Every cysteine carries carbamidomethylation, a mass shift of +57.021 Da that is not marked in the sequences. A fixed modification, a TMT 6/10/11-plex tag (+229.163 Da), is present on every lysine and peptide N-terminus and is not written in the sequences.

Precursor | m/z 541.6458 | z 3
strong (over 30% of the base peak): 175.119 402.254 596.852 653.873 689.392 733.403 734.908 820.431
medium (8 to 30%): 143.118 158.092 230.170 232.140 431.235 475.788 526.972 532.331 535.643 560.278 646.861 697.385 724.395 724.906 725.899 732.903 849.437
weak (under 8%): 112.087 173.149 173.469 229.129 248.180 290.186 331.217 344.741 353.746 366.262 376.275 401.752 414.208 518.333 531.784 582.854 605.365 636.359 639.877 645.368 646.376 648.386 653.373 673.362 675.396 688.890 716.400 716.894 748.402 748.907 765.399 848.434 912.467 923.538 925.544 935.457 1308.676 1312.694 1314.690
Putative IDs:
#1 TKDFIENAAR	99%
Mods: only the fixed ones | Formula: C66[13C]8H121N17[15N]2O21 | Calculated monoisotopic mass: 1621.9194 Da | Error: -2.3 ppm | Share of listed intensity explained: 51% | Backbone bonds with an ion: 9 of 9 | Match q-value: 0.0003 | Species: Chaetomium thermophilum
What each peak is: imm. R-NH3 at 112.087, y1-NH3 at 158.092, y1 at 175.119, y2-NH3 at 229.129, intact tag at 230.170, b1 at 331.217, b2(2+) at 344.741, b3(2+) at 402.254, y4-NH3 at 414.208, y4 at 431.235, b4(2+) at 475.788, b5(2+) at 532.331, parent-H2O(3+) at 535.643, y5 at 560.278, b6(2+) at 596.852, y9(2+) at 646.861, b7(2+) at 653.873, y6 at 673.362, b8(2+) at 689.392, b9-NH3(2+) at 716.400, b9(2+) at 724.906, y7 at 820.431, y8 at 935.457

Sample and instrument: The sample was taken from Thermochaetoides thermophila. Sample details: strain: CGMCC 3.17990; material: mycelium; medium: CCM medium; time: 3 days growth; temperature: 30, 50 and 55 °C mixed in one TMT set; fraction: 7. Digested with trypsin. The mass spectrometer used was Q Exactive Plus, with HCD as the fragmentation method.